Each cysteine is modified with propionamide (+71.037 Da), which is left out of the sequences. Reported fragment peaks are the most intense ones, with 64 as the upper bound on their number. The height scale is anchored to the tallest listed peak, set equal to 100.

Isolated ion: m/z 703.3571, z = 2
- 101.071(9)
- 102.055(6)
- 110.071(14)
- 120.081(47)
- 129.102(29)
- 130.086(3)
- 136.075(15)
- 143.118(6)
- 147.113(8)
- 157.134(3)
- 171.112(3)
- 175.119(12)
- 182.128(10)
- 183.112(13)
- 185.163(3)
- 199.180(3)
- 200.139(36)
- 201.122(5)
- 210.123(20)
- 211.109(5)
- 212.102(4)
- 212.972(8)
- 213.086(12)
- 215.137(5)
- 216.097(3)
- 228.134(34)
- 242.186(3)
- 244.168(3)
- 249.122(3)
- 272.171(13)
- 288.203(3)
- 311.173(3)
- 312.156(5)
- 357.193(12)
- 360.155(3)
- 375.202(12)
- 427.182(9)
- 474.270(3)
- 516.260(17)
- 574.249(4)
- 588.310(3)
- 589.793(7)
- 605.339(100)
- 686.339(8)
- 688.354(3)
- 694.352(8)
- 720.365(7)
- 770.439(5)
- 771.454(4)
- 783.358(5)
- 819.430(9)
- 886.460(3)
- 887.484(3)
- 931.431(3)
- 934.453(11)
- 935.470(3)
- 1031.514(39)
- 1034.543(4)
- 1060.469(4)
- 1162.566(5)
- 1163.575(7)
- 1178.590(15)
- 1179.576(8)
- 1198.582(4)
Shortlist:
- QVFPDVDPGYLR (high, 99%)
Mods: none
Calculated monoisotopic mass: 1404.7038 Da
Mass error: -2.9 ppm
Explained intensity: 67%
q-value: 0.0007
Taxon: Bos taurus
Measured neutral mass: 1404.700 Da
Residues the ladder does not order: Q1-V2, P8-Y10
Assigned peaks:
a1: 101.071
immonium F: 120.081
immonium Y: 136.075
y1: 175.119
a2: 200.139
b2-H2O: 210.123
b2-NH3: 211.109
internal-PD: 213.086
b2: 228.134
y2: 288.203
internal-PDV: 312.156
b3-H2O: 357.193
internal-FPD: 360.155
b3: 375.202
internal-PDVD: 427.182
y9^2: 516.260
y5-NH3: 588.310
y10^2: 589.793
y5: 605.339
prec-H2O^2: 694.352
y6: 720.365
b7-H2O: 783.358
y7: 819.430
y8: 934.453
y9: 1031.514
y10: 1178.590

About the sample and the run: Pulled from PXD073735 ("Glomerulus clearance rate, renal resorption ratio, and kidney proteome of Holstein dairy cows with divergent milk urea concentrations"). The sample material stems from Bos taurus. Sample conditions: strain: German Holstein; material: kidney cortex and medulla; medium: total mixed ration, 15% crude protein. Protease: trypsin. The peptides were measured on Q Exactive HF.